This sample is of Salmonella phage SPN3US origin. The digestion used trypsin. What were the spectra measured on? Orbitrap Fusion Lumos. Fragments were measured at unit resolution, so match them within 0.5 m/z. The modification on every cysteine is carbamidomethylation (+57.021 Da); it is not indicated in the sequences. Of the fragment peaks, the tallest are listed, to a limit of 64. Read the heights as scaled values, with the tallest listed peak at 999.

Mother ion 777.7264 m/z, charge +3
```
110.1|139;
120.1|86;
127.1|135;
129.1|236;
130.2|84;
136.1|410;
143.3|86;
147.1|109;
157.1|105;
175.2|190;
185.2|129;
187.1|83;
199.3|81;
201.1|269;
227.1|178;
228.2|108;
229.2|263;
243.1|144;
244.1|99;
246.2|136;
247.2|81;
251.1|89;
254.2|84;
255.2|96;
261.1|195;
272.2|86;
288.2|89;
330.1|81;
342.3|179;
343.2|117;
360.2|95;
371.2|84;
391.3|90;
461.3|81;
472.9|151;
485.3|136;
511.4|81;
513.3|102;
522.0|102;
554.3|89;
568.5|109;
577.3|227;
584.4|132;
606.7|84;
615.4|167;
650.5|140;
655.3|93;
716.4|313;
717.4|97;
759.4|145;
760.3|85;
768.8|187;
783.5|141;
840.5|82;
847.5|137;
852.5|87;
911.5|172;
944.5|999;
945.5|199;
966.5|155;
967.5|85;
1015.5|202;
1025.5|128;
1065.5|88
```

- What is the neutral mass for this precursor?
  Take the m/z, subtract 1.00728, multiply what remains by 3, and you get 2330.157 Da.

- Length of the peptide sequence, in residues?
  22 residues long.

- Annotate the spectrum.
  y1 at 175.2, y2 at 288.2, y6 at 615.4, y7 at 716.4, y8 at 847.5, y9 at 944.5, y9++ at 472.9, y10 at 1015.5, b2 at 185.2, b4 at 485.3, b4++ at 243.1, b5 at 584.4, b6 at 655.3, b7 at 783.5, b8 at 840.5, b9 at 911.5, b10 at 1025.5, b10++ at 513.3, b11++ at 577.3, y3-NH3 at 342.3, a2 or y1-H2O at 157.1, imm(H) at 110.1, imm(Y) at 136.1, y7 isotope at 717.4, y9 isotope at 945.5

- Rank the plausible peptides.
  {"LAYHVAQGANQYAPMTGAQALR": 0.99}

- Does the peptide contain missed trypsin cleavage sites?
  The peptide contains none.

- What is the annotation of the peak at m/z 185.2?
  At m/z 185.2: b2, corresponding to the first 2 residues (LA), charge 1+.